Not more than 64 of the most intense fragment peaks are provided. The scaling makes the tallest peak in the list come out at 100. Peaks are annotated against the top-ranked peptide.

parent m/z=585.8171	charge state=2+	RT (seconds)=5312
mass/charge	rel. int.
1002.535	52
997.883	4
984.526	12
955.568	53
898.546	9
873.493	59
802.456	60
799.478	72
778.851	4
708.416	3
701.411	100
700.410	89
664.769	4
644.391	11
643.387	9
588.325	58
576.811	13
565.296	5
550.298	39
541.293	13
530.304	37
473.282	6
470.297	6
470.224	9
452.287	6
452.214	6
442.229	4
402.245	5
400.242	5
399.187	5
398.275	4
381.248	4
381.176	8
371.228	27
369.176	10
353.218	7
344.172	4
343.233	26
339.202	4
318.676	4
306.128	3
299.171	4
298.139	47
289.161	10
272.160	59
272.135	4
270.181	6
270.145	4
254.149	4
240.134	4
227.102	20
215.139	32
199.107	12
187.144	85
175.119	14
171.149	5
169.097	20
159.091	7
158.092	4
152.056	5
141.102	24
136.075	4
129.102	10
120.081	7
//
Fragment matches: y1 = 175.119; y5 = 588.325; y6 = 701.411; y7 = 802.456; y8 = 873.493; y9 = 1002.535; y10^2 = 550.298; b2 = 169.097; b3 = 298.139; b4 = 369.176; b5 = 470.224; y1-NH3 = 158.092; y2-NH3 = 344.172; y9-H2O = 984.526; y10-H2O^2 = 541.293; b5-H2O = 452.214; b6-H2O = 565.296; a2 = 141.102; a3 = 270.145; a5 = 442.229; prec-H2O^2 = 576.811; int(TL-CO) = 187.144; int(PE-CO) = 199.107; int(TL) = 215.139; int(PE) = 227.102; int(TLG-H2O) = 254.149; int(TLG) = 272.160; int(PEAT) = 399.187; imm W = 159.091
Proposed peptide: APEATLGGLWR
Posterior probability: 99%
Modifications: none; Elemental formula: C53H83N15O15; Theoretical neutral mass: 1169.6193 Da; Error: +0.3 ppm; Backbone bonds with an ion: 7 of 10; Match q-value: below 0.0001; Taxon: Chlamydomonas reinhardtii

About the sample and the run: The specimen is from Chlamydomonas reinhardtii. Recorded for this sample: material: soluble secretome of mating gametes; extract: SDS-PAGE gel slice, tryptic digest. Protease used: trypsin. Measured on Orbitrap Fusion.